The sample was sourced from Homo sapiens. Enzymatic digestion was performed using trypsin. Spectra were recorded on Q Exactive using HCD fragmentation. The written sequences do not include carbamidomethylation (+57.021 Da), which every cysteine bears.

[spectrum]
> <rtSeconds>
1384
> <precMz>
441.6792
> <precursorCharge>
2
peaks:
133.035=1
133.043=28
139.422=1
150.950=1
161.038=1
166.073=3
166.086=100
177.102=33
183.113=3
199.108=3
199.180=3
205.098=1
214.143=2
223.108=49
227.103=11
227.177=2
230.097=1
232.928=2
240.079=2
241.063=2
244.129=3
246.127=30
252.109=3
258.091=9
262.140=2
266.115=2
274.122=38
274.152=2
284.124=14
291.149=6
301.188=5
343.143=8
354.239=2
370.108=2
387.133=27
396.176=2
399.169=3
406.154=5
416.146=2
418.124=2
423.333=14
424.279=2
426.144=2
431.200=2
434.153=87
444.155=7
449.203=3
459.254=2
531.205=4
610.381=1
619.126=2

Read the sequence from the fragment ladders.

Precursor m/z 441.6792, charge 2+, neutral mass 881.344 Da.

y ladder from the C-terminus, baseline water + proton = 19.018:
y1 166.086: +147.068 = F
y2 223.108: +57.022 = G
y4 449.203: +226.095 = perhaps E + P (order unknown)
From the end of the y ladder to the whole peptide (MH+): 433.15 = residues not identified by this step

b series, read from the N-terminus, beginning at a proton (1.007):
b2 274.122: +273.115 = perhaps C(+57.02) + L/I, or S + W (order unknown)
b3 434.153: +160.031 = C(+57.02)
b4 531.205: +97.052 = P
The whole peptide (MH+ - H2O) lies 333.14 above the last b ion, matching perhaps F + W (order unknown)

Joining the ladders at b 531.205 and y 223.108: 129.05 = E

Sequence with mass gaps: [273.115 Da]CPEGF.

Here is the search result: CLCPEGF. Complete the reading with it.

273.115 Da is C[+57.0215]L, whose residues add up to 273.115.
Total: 881.341 Da calculated, 881.344 Da from the precursor.

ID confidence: probable, 90%
Fragment annotation: 166.09: y1; 434.15: b3; 223.11: y2; 274.12: b2; 246.13: a2; 133.04: a1; 387.13: int. CPE; 284.12: int. PEG; 227.10: int. PE; 258.09: int. CP; 444.16: int. CPEG; 406.15: a3; 531.21: b4; 199.11: int. PE-CO; 449.20: y4; 416.15: b3-H2O; 266.12: int. PEG-H2O; 205.10: y2-H2O; 230.10: int. CP-CO